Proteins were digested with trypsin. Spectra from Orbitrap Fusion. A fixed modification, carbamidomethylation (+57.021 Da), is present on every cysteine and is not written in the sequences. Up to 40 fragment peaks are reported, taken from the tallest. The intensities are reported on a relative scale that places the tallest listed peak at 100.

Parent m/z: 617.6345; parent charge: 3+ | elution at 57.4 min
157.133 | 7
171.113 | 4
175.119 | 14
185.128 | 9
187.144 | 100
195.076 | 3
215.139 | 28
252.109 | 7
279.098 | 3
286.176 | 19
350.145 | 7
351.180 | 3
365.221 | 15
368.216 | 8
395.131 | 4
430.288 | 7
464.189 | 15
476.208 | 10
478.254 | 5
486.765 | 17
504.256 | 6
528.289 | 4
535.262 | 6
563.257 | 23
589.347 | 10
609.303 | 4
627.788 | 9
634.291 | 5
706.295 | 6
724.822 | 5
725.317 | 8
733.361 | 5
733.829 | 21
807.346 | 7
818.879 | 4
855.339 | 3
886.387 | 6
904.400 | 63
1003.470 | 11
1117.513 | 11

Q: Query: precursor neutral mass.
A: The expression (m/z − 1.00728) × 3 evaluates to 1849.882 Da.

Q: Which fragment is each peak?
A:
- y4, 476.208
- y6 +TE, 706.295
- y7 +T, 807.346
- y8 +P, 904.400
- y9 +V, 1003.470
- y10 +N, 1117.513
- y11^2 +H, 627.788
- y13^2 +PD, 733.829
- y15^2 +AV, 818.879
- b2 +TI, 215.139
- b3 +A, 286.176
- y8-H2O, 886.387
- y13-H2O^2, 724.822
- y13-NH3^2, 725.317
- a2, 187.144
- internal IA-CO, 157.133
- internal AV, 171.113
- internal IA, 185.128
- internal HN, 252.109
- internal PDH, 350.145
- internal PDHN, 464.189
- internal PDHNV, 563.257

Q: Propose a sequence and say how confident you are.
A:
- TIAVPDHNVPTTEGRED - 0.99